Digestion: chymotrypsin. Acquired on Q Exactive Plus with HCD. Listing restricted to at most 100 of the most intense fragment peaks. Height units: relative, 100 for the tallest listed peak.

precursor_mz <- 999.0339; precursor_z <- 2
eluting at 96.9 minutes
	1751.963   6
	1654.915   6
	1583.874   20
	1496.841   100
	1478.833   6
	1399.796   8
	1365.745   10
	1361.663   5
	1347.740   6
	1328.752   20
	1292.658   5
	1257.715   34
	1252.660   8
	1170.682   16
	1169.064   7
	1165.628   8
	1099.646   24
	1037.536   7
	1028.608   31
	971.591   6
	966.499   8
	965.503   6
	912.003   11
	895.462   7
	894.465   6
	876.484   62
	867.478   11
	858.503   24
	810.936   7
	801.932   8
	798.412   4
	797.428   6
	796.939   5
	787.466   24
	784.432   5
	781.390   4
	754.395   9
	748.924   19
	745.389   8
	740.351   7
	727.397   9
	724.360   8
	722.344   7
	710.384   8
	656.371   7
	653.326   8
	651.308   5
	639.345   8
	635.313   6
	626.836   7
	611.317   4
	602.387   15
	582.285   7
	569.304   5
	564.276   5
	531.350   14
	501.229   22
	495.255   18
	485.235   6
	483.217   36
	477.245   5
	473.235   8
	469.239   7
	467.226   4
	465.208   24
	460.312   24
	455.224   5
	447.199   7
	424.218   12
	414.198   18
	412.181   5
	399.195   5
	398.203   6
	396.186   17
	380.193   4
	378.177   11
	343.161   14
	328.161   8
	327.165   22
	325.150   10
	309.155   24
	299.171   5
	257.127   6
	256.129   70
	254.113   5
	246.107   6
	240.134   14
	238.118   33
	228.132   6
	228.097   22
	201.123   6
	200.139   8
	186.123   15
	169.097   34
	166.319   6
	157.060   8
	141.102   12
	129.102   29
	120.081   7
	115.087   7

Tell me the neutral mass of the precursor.
1996.053 Da, which is the difference m/z − 1.00728 multiplied by 2.

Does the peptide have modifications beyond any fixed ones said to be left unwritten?
No.

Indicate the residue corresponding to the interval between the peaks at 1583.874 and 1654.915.
Here the gap is 71.041, a match for alanine (A) with its residue mass of 71.037.

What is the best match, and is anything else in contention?
SSAPASPAASAAGLAGQAAKSLL (high, 99%)

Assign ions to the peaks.
141.102 [int(AP-CO)]; 157.060 [b2-H2O]; 169.097 [int(AP)]; 200.139 [int(AK)]; 201.123 [int(SL)]; 228.097 [b3-H2O]; 238.118 [int(SAP-H2O)]; 240.134 [int(APA)]; 246.107 [b3]; 256.129 [int(SAP)]; 299.171 [int(GLAG)]; 325.150 [b4-H2O]; 327.165 [int(SAPA)]; 328.161 [int(AGQA)]; 343.161 [b4]; 396.186 [b5-H2O]; 398.203 [int(PAASA)]; 414.198 [b5]; 424.218 [int(PASPA)]; 460.312 [y4]; 469.239 [int(PAASAA)]; 473.235 [a6]; 483.217 [b6-H2O]; 495.255 [int(PASPAA)]; 501.229 [b6]; 531.350 [y5]; 602.387 [y6]; 651.308 [b8-H2O]; 656.371 [y15-NH3(2+)]; 722.344 [b9-H2O]; 740.351 [b9]; 748.924 [y17(2+)]; 787.466 [y8]; 858.503 [y9]; 867.478 [y20-H2O(2+)]; 876.484 [y20(2+)]; 912.003 [y21(2+)]; 971.591 [y10]; 1028.608 [y11]; 1099.646 [y12]; 1170.682 [y13]; 1257.715 [y14]; 1328.752 [y15]; 1399.796 [y16]; 1478.833 [y17-H2O]; 1496.841 [y17]; 1583.874 [y18]; 1654.915 [y19]; 1751.963 [y20]

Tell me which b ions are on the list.
b3, b4, b5, b6 and b9.

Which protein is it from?
Isoform 5 of Calcium/calmodulin-dependent protein kinase type II subunit gamma (CAMK2G, Q13555-5), residues 320 to 342; the same sequence is also encoded elsewhere (other genes: 1).

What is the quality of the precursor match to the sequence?
Theoretical m/z 999.0367; mass error -2.8 ppm.